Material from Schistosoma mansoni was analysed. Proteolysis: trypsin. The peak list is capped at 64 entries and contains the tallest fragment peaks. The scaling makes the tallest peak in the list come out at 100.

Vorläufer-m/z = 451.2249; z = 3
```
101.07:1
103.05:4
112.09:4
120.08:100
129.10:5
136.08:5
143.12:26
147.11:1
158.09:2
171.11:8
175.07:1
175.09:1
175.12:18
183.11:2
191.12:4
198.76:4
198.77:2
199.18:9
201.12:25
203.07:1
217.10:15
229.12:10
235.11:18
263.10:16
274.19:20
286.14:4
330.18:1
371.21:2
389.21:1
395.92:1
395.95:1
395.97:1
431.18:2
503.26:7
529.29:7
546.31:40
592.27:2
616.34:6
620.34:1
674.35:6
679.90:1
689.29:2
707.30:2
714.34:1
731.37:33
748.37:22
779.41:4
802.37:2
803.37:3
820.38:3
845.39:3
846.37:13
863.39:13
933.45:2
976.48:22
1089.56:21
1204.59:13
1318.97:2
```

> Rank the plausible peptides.
FDIIDSDGTGRR
Confidence in the match: firm, 99%

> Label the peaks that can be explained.
112.09 [immonium R-NH3], 120.08 [immonium F], 158.09 [y1-NH3], 175.07 [internal-DS-CO], 175.12 [y1], 201.12 [internal-DI-CO], 203.07 [internal-DS], 229.12 [internal-DI], 235.11 [a2], 263.10 [b2], 371.21 [y3-NH3], 431.18 [internal-IDSD], 529.29 [y5-NH3], 546.31 [y5], 748.37 [y7], 845.39 [y8-H2O], 846.37 [y8-NH3], 976.48 [y9], 1089.56 [y10], 1204.59 [y11]

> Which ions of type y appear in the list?
y1, y5, y7, y9, y10 and y11.